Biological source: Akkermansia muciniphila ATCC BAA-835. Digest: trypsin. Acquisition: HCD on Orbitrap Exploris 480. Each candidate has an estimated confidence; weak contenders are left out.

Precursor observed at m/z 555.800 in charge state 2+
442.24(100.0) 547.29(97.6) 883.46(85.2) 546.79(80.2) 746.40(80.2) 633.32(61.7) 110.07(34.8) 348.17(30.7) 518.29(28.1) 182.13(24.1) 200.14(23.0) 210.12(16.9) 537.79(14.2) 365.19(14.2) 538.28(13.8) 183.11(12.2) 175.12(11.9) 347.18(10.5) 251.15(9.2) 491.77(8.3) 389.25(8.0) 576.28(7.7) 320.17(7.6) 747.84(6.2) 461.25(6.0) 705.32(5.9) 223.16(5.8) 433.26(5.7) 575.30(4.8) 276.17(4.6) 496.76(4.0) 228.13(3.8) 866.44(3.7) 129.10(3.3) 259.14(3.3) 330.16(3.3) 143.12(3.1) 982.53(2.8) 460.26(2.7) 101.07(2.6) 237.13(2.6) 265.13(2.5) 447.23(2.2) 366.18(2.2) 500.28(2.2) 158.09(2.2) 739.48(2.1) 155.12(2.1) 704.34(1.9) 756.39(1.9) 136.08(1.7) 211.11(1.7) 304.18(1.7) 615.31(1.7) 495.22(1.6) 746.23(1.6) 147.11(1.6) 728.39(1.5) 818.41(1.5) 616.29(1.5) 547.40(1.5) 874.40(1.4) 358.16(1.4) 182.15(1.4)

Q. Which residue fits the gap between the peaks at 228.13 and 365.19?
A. The residue mass of histidine (H) is 137.06, which matches the gap of 137.06.

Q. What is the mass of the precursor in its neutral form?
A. 1109.585 Da. Working: subtract the proton mass 1.00728 from the m/z, then multiply by 2.

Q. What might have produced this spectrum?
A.
* QVHLDELTR	99%

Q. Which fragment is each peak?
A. a1 (101.07) | immonium H (110.07) | y1-17 (158.09) | y1 (175.12) | a2 (200.14) | b2-18 (210.12) | b2-17 (211.11) | internal HL-28 (223.16) | b2 (228.13) | internal VH (237.13) | internal HL (251.15) | y2-17 (259.14) | y2 (276.17) | b3-18 (347.18) | b3-17 (348.17) | internal LDE (358.16) | b3 (365.19) | y3 (389.25) | y7^2 (442.24) | b4-18 (460.26) | b4-17 (461.25) | y8^2 (491.77) | internal HLDE (495.22) | y4-18 (500.28) | y4 (518.29) | precursor-18^2 (546.79) | precursor-17^2 (547.29) | b5-18 (575.30) | b5-17 (576.28) | y5-18 (615.31) | y5-17 (616.29) | y5 (633.32) | b6-18 (704.34) | b6-17 (705.32) | y6-18 (728.39) | y6 (746.40) | b7-17 (818.41) | y7-17 (866.44) | y7 (883.46) | y8 (982.53)

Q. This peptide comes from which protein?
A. Glucosamine-6-phosphate deaminase (nagB, B2UN29), residues 216 to 224.

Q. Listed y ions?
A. y1, y2, y3, y4, y5, y6, y7 and y8.

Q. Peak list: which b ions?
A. b2 and b3.

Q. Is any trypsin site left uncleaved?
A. No site was missed.